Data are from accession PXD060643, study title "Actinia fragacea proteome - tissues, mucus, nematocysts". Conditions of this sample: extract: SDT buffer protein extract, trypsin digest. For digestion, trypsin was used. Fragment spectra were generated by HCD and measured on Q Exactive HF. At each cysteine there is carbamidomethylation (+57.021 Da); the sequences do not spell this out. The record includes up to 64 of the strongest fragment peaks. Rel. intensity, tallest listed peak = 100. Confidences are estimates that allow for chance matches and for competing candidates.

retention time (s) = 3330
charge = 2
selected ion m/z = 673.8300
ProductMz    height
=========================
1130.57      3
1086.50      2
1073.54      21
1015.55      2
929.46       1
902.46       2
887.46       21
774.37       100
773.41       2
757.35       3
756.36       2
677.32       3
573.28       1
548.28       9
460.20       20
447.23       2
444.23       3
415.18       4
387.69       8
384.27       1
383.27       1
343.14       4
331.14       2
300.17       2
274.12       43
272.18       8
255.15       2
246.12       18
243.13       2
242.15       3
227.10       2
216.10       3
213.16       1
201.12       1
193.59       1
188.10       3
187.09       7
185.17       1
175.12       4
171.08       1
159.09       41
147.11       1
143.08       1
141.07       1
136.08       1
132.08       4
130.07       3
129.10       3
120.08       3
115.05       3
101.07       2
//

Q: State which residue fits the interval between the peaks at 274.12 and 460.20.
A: They sit 186.08 apart, and that matches tryptophan (W) (residue mass 186.08).

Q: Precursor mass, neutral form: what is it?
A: In daltons, 1345.645, from (m/z − 1.00728) × 2.

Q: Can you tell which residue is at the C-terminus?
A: Arginine, symbol R.

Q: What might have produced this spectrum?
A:
1. SWWLPETGSQR (99%)

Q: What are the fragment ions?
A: y1 +R (175.12) | y4 +GSQ (447.23) | y5 +T (548.28) | y6 +E (677.32) | y7 +P (774.37) | y7^2+ (387.69) | y8 +L (887.46) | y9 +W (1073.54) | b2 +SW (274.12) | b3 +W (460.20) | b4 +L (573.28) | y7-H2O (756.36) | y7-NH3 (757.35) | a2 (246.12) | int SQ-CO (188.10) | int SQ (216.10) | int PE (227.10) | int WL-CO (272.18) | int WL (300.17) | imm Q (101.07) | imm W (159.09)

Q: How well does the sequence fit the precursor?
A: The mass error is +2.9 ppm, as the calculated m/z is 673.8280.